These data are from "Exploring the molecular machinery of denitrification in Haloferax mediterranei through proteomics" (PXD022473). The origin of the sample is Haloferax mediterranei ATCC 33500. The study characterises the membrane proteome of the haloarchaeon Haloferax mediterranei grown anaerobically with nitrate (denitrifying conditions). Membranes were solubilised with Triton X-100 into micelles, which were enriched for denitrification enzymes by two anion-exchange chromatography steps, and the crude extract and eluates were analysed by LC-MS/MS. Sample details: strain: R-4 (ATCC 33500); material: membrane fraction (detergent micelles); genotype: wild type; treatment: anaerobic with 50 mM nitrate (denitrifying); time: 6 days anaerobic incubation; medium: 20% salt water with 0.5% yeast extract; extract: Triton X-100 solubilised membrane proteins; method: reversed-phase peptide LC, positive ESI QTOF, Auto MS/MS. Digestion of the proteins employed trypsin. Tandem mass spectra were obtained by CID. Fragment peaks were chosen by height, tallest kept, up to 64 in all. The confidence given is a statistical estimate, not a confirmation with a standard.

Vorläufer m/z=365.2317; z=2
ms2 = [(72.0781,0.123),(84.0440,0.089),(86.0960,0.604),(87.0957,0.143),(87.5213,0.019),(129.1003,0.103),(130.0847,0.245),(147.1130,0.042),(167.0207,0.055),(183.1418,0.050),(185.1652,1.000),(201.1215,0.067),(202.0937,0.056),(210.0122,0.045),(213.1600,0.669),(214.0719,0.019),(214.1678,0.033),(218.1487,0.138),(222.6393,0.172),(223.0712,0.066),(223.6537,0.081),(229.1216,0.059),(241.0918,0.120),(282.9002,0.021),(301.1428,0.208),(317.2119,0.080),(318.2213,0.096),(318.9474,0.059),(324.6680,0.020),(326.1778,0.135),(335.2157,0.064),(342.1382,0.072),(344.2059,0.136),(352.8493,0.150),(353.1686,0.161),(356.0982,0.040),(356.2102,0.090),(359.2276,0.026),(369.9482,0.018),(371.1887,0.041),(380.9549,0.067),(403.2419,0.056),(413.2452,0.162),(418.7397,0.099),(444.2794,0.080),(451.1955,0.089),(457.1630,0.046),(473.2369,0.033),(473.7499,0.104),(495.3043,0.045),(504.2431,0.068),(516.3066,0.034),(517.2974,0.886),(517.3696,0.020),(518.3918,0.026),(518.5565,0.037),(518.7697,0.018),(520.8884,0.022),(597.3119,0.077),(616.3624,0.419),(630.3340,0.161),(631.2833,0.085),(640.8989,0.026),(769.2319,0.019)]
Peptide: LVAEVAK (0.90)
PTMs: none; Elemental formula: C33H60N8O10; Monoisotopic mass: 728.4432 Da; Mass error: +7.7 ppm; Intensity explained: 55%; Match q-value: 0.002; Observed mass: 728.449 Da; Order not shown by the fragments: A3-E4
Ion assignments: 72.0781 is immonium V; 84.0440 is immonium E-H2O; 86.0960 is immonium L/I; 130.0847 is y1-NH3; 147.1130 is y1; 185.1652 is a2; 201.1215 is y2-NH3; 213.1600 is b2; 218.1487 is y2; 413.2452 is b4; 517.2974 is y5; 616.3624 is y6